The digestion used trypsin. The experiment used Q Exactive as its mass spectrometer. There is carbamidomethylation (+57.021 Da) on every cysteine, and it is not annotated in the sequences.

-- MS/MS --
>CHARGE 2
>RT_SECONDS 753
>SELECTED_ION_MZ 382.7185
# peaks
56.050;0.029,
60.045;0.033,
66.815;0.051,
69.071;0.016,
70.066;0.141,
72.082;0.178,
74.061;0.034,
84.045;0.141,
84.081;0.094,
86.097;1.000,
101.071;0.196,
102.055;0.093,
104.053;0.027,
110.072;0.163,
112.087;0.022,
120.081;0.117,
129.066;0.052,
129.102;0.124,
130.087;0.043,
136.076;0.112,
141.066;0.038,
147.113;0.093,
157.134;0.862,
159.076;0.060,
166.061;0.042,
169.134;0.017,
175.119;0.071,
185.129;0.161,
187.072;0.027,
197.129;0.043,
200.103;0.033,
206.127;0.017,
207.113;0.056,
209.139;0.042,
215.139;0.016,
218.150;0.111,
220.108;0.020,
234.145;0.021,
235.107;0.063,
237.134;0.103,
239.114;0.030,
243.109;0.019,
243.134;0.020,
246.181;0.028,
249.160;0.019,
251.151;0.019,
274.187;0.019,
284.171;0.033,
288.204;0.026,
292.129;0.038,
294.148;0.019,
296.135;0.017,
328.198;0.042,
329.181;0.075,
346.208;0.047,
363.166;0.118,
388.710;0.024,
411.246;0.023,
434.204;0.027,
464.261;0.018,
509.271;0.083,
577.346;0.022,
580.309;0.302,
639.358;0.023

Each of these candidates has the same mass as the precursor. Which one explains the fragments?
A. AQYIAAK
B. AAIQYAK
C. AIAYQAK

Which one? C, AIAYQAK. Match counts for b and y ions: 4 for A, 3 for B and 6 for C.

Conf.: 99%
Assignments:
86.097: L/I immonium
157.134: a2
580.309: y5
101.071: Q immonium
185.129: b2
84.045: Q-NH3 immonium
129.102: y1-H2O
363.166: int. AYQ
136.076: Y immonium
218.150: y2
84.081: K-NH3 immonium
147.113: y1
509.271: y4
329.181: y3-NH3
235.107: int. AY
207.113: int. AY-CO
346.208: y3
130.087: y1-NH3
328.198: y3-H2O
292.129: int. YQ
200.103: int. QA
434.204: int. AYQA